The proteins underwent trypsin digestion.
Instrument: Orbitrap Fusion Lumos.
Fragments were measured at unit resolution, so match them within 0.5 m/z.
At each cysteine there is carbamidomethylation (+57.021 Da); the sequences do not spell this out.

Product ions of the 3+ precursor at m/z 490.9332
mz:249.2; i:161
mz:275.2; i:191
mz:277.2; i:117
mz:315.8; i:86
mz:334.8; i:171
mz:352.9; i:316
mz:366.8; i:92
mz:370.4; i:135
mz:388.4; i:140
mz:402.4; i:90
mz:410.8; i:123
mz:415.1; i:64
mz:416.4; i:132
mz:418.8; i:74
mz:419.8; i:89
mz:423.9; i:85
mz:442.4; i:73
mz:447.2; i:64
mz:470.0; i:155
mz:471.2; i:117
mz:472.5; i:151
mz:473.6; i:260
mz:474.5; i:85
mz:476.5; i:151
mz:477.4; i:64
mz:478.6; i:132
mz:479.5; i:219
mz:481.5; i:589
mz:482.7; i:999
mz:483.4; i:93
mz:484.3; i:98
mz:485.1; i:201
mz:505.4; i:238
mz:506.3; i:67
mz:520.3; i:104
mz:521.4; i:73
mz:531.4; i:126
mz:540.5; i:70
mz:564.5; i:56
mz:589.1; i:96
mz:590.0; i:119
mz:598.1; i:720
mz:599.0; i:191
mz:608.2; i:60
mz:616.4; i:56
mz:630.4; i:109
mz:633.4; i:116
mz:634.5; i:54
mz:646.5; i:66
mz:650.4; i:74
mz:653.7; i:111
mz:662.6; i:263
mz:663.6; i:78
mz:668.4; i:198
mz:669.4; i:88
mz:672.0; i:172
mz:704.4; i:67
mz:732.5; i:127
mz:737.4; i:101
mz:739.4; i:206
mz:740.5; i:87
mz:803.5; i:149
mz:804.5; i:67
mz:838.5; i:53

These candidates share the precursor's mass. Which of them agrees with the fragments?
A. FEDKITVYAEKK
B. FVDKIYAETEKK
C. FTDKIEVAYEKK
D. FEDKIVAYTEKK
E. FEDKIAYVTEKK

Best fit: D
The counts of b and y ions that match are 12 for A, 8 for B, 5 for C, 21 for D and 15 for E.

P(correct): 99%
Ion assignments: 598.1 [y10 2+]; 662.6 [y11 2+]; 505.4 [y4]; 739.4 [y6]; 485.1 [precursor-H2O 3+]; 668.4 [y5]; 275.2 [y2]; 334.8 [y5 2+]; 249.2 [a2]; 476.5 [y8 2+]; 803.5 [b7]; 370.4 [y6 2+]; 732.5 [b6]; 277.2 [b2]; 633.4 [b5]; 520.3 [b4]; 366.8 [b6 2+]; 402.4 [b7 2+]; 419.8 [y7 2+]; 669.4 [y5 isotope]; 740.5 [y6 isotope]; 650.4 [y5-H2O]; 540.5 [y9 2+]; 804.5 [b7 isotope]; 506.3 [y4 isotope]; 616.4 [b5-NH3]; 634.5 [b5 isotope]; 838.5 [y7]